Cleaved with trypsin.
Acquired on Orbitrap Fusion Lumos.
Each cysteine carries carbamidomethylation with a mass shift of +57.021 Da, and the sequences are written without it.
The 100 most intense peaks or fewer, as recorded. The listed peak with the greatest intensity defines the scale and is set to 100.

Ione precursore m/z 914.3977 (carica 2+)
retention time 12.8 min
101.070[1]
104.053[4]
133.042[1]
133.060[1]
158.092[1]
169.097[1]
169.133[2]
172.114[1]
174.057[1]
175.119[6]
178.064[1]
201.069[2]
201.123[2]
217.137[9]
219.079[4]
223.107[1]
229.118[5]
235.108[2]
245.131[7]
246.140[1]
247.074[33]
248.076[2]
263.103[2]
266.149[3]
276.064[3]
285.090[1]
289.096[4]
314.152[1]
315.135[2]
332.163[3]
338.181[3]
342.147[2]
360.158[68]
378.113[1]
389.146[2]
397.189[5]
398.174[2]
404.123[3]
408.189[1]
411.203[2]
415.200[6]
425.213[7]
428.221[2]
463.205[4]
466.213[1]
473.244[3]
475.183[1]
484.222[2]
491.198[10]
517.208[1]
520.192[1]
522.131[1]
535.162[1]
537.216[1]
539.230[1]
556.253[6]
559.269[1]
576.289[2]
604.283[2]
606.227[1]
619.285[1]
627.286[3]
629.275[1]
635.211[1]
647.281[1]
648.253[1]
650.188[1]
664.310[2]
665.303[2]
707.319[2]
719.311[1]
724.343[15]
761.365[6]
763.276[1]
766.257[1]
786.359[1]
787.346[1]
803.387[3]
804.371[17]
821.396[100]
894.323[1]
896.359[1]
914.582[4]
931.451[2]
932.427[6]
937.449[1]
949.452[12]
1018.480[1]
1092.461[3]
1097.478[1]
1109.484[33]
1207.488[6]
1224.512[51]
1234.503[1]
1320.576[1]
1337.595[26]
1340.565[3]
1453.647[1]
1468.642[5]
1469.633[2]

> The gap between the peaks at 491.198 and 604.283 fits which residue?
Observed 113.085, residue mass 113.084, matched to leucine or isoleucine (L/I).

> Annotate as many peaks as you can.
175.119: y1, 338.181: y2, 425.213: y3, 556.253: y4, 627.286: y5, 724.343: y6, 821.396: y7, 411.203: y7^2+, 949.452: y8, 1109.484: y9, 1224.512: y10, 1337.595: y11, 1468.642: y12, 247.074: b2, 360.158: b3, 491.198: b4, 604.283: b5, 719.311: b6, 158.092: y1-17, 408.189: y3-17, 539.230: y4-17, 707.319: y6-17, 803.387: y7-18, 804.371: y7-17, 931.451: y8-18, 932.427: y8-17, 1092.461: y9-17, 1207.488: y10-17, 1320.576: y11-17, 342.147: b3-18, 219.079: a2, 332.163: a3, 463.205: a4, 576.289: a5, 169.097: internal-PA, 201.123: internal-DL-28, 217.137: internal-LM-28, 229.118: internal-DL, 245.131: internal-LM, 266.149: internal-PPA, 276.064: internal-DC, 289.096: internal-CQ, 389.146: internal-IDC, 397.189: internal-PPAM, 404.123: internal-DCQ, 473.244: internal-DLMI, 484.222: internal-PPAMS, 517.208: internal-IDCQ, 520.192: internal-MIDC, 647.281: internal-PPAMSY, 101.070: immonium Q, 104.053: immonium M, 133.042: immonium C(cam), 248.076: b2 iso1, 1469.633: y12 iso1

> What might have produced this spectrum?
MDLMIDCQPPAMSYR
Est. probability: 99%

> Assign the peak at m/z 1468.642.
Identity of m/z 1468.642: y12 - the last 12 residues (MIDCQPPAMSYR), charge 1+.

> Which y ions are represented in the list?
y1, y2, y3, y4, y5, y6, y7, y8, y9, y10, y11 and y12.